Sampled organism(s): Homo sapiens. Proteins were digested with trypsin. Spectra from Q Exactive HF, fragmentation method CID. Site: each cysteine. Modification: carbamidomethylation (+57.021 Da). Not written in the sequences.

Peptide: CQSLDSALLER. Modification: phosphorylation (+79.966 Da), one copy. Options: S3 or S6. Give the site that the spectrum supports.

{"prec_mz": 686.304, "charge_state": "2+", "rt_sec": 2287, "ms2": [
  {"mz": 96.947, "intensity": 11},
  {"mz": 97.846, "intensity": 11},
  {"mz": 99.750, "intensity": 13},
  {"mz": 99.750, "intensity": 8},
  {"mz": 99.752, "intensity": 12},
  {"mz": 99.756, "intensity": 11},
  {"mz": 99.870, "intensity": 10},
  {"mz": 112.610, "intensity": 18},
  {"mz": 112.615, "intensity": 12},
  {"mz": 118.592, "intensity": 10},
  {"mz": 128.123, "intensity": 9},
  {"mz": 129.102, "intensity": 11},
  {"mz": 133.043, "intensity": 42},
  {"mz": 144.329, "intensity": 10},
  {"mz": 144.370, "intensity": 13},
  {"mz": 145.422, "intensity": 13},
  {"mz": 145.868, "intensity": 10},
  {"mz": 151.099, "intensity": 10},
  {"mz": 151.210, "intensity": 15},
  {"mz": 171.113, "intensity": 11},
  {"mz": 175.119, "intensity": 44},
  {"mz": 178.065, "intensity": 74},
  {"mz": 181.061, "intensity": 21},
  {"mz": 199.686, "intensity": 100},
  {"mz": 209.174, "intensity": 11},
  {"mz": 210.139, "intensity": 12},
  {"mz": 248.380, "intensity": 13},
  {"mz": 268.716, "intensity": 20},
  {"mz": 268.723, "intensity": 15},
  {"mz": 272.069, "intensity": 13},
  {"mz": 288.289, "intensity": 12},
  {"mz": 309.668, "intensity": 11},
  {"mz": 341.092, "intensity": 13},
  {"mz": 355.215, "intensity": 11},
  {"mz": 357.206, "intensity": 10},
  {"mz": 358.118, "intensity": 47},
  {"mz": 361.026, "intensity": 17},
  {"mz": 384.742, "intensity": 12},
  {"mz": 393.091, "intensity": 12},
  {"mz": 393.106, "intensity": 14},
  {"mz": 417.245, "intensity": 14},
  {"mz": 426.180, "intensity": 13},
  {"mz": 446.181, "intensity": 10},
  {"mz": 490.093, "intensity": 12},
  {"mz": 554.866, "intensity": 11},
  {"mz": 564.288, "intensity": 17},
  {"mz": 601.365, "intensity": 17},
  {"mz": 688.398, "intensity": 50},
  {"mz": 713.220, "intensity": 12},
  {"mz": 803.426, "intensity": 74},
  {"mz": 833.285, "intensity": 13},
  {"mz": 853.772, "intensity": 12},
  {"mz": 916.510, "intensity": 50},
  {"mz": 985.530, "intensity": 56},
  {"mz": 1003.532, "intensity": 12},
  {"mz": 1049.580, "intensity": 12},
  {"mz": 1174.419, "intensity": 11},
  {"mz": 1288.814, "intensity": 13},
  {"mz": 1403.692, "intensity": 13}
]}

There is a fit between y6+ at 688.398, y7+ at 803.426 and y8+ at 916.510 and S3, and none between y6+ at 688.398, y7+ at 803.426 and y8+ at 916.510 and S6. The modification sits at S3, so the peptide is CQS[+79.9663]LDSALLER.

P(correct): 99%
Fragment assignments: y1+ +R at 175.119; y3+ +LE at 417.245; y5+ +AL at 601.365; y6+ +S at 688.398; y7+ +D at 803.426; y8+ +L at 916.510; y9-H3PO4+ at 985.530; b2-NH3+ at 272.069; b3-H3PO4+ at 358.118; a1+ at 133.043